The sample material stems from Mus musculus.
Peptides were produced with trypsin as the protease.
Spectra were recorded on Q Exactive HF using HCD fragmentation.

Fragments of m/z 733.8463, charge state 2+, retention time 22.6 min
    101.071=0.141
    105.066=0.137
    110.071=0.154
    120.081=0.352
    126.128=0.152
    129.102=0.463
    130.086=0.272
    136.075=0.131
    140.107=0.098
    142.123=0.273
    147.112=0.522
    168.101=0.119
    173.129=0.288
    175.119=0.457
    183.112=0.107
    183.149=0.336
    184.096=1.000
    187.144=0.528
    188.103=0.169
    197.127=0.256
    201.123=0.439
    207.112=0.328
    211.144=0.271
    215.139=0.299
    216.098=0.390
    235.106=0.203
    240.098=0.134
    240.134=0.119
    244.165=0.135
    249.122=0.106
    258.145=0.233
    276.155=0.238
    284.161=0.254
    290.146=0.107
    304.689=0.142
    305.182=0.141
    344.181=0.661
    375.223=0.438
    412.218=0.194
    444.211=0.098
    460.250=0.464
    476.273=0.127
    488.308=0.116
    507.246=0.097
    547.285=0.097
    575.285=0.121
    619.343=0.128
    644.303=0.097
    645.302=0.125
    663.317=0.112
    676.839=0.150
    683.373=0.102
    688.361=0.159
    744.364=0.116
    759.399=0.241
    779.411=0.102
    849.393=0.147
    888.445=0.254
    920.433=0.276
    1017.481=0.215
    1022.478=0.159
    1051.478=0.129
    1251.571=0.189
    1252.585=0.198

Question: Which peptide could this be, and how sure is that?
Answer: LSSQMADDMLK[+100.0160]K [near certain]

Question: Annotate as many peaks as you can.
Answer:
mz,ion
101.071,imm(Q)
129.102,y1-H2O
130.086,y1-NH3
147.112,y1
173.129,a2
183.112,b2-H2O
201.123,b2
375.223,y2
488.308,y3
619.343,y4
849.393,y6
920.433,y7
1051.478,y8

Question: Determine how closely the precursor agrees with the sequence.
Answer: Using the theoretical m/z of 733.8469, one obtains an error of -0.8 ppm.

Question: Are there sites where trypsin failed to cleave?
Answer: None present.

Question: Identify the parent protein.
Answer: 2-amino-3-ketobutyrate coenzyme A ligase, mitochondrial (Gcat, O88986), residues 355 to 366.

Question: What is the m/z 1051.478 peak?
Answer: The identity of the m/z 1051.478 peak is y8: the last 8 residues (MADDMLKK), charge 1+.